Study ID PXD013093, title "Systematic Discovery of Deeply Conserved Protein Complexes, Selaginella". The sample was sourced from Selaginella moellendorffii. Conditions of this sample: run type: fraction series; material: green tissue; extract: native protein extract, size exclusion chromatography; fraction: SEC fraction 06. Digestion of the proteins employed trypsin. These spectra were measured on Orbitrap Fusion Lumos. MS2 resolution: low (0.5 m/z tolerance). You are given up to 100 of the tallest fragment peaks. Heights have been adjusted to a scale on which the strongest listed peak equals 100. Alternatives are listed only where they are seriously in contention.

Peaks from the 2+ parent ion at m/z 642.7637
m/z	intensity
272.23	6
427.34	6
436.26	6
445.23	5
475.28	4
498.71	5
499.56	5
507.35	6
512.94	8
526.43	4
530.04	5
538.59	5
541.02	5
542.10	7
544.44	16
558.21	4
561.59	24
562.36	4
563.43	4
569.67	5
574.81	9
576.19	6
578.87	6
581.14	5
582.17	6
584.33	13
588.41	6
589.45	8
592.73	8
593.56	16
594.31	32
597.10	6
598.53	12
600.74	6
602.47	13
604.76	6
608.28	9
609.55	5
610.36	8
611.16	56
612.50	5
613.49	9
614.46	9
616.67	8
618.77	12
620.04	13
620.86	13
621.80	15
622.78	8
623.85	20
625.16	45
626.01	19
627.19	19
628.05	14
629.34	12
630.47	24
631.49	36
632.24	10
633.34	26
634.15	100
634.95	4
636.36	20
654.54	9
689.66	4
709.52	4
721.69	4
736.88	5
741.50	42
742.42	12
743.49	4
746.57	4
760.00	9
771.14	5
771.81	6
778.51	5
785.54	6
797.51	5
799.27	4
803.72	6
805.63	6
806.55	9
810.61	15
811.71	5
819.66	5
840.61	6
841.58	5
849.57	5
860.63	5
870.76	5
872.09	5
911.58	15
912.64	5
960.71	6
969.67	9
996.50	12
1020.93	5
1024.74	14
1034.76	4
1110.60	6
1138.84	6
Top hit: DAEEVSM[+15.9949]AM[+15.9949]NR
Match confidence: high
Mods: oxidation on M7 and oxidation on M9
Formula: C48H81N15O22S2
Calculated mass: 1283.5122 Da
Cleavages seen: 8 of 10
Residues whose order the peaks leave open: D1-E3
Matched peaks: 436.26 -> y3; 507.35 -> y4; 654.54 -> y5; 741.50 -> y6; 840.61 -> y7; 969.67 -> y8; 445.23 -> b4; 544.44 -> b5; 631.49 -> b6; 778.51 -> b7; 849.57 -> b8; 996.50 -> b9; 1110.60 -> b10; 427.34 -> b4-H2O; 526.43 -> b5-H2O; 613.49 -> b6-H2O; 634.15 -> precursor-H2O++; 742.42 -> y6 13C